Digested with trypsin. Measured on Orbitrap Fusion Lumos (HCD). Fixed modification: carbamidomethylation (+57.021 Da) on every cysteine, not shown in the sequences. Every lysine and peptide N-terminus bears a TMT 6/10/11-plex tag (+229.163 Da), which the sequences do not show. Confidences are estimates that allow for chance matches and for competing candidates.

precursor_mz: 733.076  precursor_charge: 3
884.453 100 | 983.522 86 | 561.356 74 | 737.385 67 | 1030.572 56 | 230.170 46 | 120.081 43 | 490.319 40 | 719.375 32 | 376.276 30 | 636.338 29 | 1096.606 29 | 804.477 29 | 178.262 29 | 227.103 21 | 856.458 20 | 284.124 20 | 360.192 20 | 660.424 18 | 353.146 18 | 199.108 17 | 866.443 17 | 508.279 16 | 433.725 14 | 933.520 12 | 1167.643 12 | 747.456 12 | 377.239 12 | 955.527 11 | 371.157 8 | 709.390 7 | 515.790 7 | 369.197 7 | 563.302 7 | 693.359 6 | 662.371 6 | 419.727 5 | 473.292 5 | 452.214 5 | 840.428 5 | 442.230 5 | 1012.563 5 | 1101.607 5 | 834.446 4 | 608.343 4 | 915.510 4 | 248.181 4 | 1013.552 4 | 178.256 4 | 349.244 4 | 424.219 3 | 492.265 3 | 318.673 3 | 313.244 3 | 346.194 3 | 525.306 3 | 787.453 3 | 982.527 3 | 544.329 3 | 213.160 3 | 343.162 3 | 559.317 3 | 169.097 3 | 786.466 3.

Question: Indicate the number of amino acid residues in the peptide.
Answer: 16 residues.

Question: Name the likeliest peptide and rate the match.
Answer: FMQTFVLAPEGSVANK
Posterior probability: 99%
Other contenders: n/a

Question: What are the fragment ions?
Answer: b5+ at 884.45, b6+ at 983.52, y3+ at 561.36, b4+ at 737.39, y8+ at 1030.57, whole tag at 230.17, imm(F) at 120.08, y2+ at 490.32, b4-H2O+ at 719.38, y1+ at 376.28, b3+ at 636.34, b7+ at 1096.61, y6+ at 804.48, int PE at 227.10, a5+ at 856.46, int PEG at 284.12, y4+ at 660.42, int PE-CO at 199.11, b5-H2O+ at 866.44, b2+ at 508.28, y7+ at 933.52, b8+ at 1167.64, y5+ at 747.46, b1+ at 377.24, a6+ at 955.53, int PEGS at 371.16, a4+ at 709.39, y8++ at 515.79, y2-NH3+ at 473.29, y8-H2O+ at 1012.56, y9+ at 1101.61, a3+ at 608.34, y7-H2O+ at 915.51, y8-NH3+ at 1013.55, a1+ at 349.24, y6-NH3+ at 787.45, y3-NH3+ at 544.33, int VL at 213.16, int AP at 169.10, y6-H2O+ at 786.47